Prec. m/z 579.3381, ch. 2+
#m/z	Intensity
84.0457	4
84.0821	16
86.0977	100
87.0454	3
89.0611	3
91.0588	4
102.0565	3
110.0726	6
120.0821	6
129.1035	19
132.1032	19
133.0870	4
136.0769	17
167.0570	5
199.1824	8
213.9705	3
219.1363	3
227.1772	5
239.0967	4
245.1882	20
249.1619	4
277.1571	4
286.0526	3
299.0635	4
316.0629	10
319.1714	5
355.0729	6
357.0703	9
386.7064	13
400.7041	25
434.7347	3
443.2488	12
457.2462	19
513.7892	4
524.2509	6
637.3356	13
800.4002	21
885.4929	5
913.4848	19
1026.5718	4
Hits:
#1 KEEHLYILI - very strong
Mods: none; Chemical formula: C55H88N12O15; Calculated mass: 1156.6492 Da; Share of listed intensity explained: 72%; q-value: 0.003; From protein: Melanoma-associated antigen D1 (MAGED1, Q9Y5V3); Organism: Homo sapiens; Measured neutral mass: 1156.662 Da; Order not shown by the fragments: K1-H4
Peak labels: immonium E-18 = 84.0457 | immonium K-17 = 84.0821 | immonium L/I = 86.0977 | immonium E = 102.0565 | immonium H = 110.0726 | y1 = 132.1032 | immonium Y = 136.0769 | y2-18 = 227.1772 | y2 = 245.1882 | internal LY-28 = 249.1619 | internal LY = 277.1571 | b5(2+) = 319.1714 | b6(2+) = 400.7041 | b7(2+) = 457.2462 | b8(2+) = 513.7892 | b4 = 524.2509 | b5 = 637.3356 | b6 = 800.4002 | a7 = 885.4929 | b7 = 913.4848 | b8 = 1026.5718

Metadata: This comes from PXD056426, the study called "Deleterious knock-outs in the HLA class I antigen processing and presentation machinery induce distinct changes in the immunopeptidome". This one is from Homo sapiens. Sample details: strain: HAP1; material: cultured cells; extract: HLA class I immunopeptides (W6/32 immunoprecipitation). No enzymatic digestion preceded the measurement of these peptides. MS2 spectra: HCD, acquired on Q Exactive HF.